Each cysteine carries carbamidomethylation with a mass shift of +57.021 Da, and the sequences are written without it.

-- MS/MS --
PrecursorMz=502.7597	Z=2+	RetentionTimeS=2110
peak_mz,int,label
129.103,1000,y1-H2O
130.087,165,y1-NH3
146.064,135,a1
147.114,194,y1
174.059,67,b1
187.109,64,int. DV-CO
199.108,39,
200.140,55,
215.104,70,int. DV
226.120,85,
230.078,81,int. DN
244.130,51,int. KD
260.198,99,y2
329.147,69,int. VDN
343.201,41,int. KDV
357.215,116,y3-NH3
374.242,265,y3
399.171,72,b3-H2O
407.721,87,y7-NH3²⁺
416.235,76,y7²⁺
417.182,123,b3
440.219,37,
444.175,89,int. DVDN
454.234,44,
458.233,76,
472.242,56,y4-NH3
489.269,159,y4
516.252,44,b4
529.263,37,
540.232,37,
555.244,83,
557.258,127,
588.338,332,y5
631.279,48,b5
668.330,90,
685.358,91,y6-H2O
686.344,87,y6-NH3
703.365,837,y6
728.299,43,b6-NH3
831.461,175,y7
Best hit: (ac)-MKDVDNLK
Assignment confidence: 99%
Calculated mass: 1003.5008 Da
Explained intensity: 87%
Cleavages seen: 7 of 7
Species: Homo sapiens
Residues the ladder does not order: none

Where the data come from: Organism of origin: Homo sapiens. Digestion: trypsin. Fragmentation method: HCD.